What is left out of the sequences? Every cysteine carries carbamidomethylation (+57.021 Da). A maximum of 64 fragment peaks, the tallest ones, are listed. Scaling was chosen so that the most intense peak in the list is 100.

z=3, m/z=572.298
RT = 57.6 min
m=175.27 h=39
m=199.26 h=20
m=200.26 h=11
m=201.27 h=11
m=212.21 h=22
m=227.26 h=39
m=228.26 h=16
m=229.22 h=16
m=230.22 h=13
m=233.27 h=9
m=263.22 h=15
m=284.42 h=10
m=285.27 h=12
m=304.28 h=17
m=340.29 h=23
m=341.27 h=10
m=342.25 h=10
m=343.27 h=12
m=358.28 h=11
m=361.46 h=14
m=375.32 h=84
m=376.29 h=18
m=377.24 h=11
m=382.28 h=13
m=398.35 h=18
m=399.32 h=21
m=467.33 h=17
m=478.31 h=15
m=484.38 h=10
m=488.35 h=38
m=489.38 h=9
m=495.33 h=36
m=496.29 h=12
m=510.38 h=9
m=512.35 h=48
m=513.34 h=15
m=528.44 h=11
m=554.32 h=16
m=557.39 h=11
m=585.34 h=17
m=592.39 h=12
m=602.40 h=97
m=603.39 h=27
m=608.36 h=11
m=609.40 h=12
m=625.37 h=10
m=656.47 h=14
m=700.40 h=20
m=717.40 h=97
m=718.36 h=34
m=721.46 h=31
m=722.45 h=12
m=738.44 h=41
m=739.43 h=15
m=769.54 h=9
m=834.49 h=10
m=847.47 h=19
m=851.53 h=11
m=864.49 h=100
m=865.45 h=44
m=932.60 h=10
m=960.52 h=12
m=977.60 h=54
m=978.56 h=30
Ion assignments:
y1 175.27
y2 304.28
y3-NH3 358.28
y3 375.32
y3+i 376.29
b4 398.35
a5 484.38
y4 488.35
b5-NH3 495.33
b5-NH3+i 496.29
b5 512.35
b5+i 513.34
b10(2+) 557.39
y5-NH3 585.34
b6-NH3 592.39
y5 602.40
y5+i 603.39
b6 609.40
y6-NH3 700.40
y6 717.40
y6+i 718.36
b7 738.44
b7+i 739.43
y7-NH3 847.47
b8 851.53
y7 864.49
y7+i 865.45
y8-NH3 960.52
y8 977.60
y8+i 978.56
Top candidate: IGINNPELFDNLAER
Posterior probability: 99%
Mods: none
Bonds covered: 11 of 14
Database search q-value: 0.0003
Source protein: RNA-editing substrate-binding complex 6 protein domain-containing protein (Tb05.26K5.120, Q57ZX7)
Taxon: Trypanosoma brucei
Neutral mass: 1713.872 Da
Order taken from the database: I1-N4

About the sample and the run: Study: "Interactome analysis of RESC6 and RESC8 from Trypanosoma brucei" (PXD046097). In terms of species, the sample is from Trypanosoma brucei. The sample: strain: procyclic form 29-13; material: mitochondrial extract; extract: streptavidin pulldown of biotinylated proteins; genotype: RESC6-TurboID, RESC14 RNAi. Digestion: trypsin. Acquired on Orbitrap Fusion Lumos with HCD. Fragment tolerance: 0.5 m/z.